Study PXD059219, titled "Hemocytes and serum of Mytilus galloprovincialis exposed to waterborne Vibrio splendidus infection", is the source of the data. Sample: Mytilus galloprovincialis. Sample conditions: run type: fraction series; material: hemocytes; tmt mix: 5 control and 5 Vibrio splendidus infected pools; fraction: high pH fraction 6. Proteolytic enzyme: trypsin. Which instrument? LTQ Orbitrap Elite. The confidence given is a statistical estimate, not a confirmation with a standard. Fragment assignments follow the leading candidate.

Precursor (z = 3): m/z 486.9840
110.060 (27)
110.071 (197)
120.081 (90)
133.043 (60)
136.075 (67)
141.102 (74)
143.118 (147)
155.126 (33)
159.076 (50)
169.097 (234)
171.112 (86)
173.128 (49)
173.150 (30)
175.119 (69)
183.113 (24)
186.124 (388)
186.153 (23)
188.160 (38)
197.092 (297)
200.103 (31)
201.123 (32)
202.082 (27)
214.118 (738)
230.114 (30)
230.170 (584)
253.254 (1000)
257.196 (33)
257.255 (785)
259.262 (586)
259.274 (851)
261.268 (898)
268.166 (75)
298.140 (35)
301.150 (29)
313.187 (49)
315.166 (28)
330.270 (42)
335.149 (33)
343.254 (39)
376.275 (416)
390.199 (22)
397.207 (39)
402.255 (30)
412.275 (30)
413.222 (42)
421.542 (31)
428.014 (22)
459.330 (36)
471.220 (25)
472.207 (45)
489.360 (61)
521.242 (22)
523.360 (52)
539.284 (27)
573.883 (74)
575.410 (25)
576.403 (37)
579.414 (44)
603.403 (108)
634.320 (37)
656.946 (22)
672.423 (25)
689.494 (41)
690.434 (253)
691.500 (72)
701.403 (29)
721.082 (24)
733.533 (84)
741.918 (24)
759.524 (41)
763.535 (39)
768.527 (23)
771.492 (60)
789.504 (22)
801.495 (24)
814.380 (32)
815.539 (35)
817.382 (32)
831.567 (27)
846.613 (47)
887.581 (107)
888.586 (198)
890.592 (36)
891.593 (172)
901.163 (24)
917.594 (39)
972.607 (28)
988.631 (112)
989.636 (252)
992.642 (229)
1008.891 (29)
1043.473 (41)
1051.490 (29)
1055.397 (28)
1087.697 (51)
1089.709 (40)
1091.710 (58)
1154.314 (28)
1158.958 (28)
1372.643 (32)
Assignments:
m/z 214.118: b(2)
m/z 230.170: whole tag
m/z 376.275: y(1)
m/z 186.124: a(2)
m/z 197.092: b(2)-NH3
m/z 733.533: y(2)
m/z 573.883: y(7)²⁺
m/z 523.360: y(6)²⁺
m/z 313.187: b(3)
m/z 846.613: y(3)
m/z 397.207: b(4)-NH3
m/z 459.330: y(4)²⁺
Interpretation: VNVTGAALK(+229.16)K(+229.16)
Probability correct: 99%
Mods: a TMT 6/10/11-plex tag on K9 and a TMT 6/10/11-plex tag on K10
Elemental formula: C60[13C]8H121N15[15N]2O17
Calculated mass: 1457.9335 Da
Explained intensity: 24%
Neutral mass: 1457.930 Da
Stretches of unproven order: V1-N2, G5-A6